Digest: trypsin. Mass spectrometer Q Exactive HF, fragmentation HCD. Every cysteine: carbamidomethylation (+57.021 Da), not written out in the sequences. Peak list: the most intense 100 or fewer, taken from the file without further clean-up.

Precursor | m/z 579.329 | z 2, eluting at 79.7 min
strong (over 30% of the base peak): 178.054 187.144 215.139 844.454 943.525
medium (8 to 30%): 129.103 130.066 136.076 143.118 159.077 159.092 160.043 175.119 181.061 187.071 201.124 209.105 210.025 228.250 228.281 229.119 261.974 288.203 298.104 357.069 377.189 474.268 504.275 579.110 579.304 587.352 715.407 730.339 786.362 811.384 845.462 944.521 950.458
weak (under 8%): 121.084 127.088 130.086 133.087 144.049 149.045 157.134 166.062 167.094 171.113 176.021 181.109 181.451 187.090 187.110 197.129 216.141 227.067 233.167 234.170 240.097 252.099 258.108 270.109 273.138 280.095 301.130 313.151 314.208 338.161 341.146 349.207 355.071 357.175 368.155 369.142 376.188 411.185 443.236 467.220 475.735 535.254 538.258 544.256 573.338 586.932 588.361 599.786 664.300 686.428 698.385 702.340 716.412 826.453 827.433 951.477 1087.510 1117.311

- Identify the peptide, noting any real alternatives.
  TLVEQLGELR [0.99]

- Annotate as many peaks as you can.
  175.119  y1
288.203  y2
474.268  y4
587.352  y5
715.407  y6
844.454  y7
943.525  y8
215.139  b2
314.208  b3
698.385  y6-NH3
349.207  y6-H2O 2+
827.433  y7-NH3
197.129  b2-H2O
187.144  a2
357.175  int. VEQ
216.141  b2 13C
588.361  y5 13C
716.412  y6 13C
845.462  y7 13C
944.521  y8 13C

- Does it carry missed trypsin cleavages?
  No missed cleavages.

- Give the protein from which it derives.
  Laminin subunit gamma-1-like (LOC112466081, A0A6J1R546, Temnothorax curvispinosus), residues 700 to 709.

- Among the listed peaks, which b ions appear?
  b2 and b3.

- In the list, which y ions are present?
  y1, y2, y4, y5, y6, y7 and y8.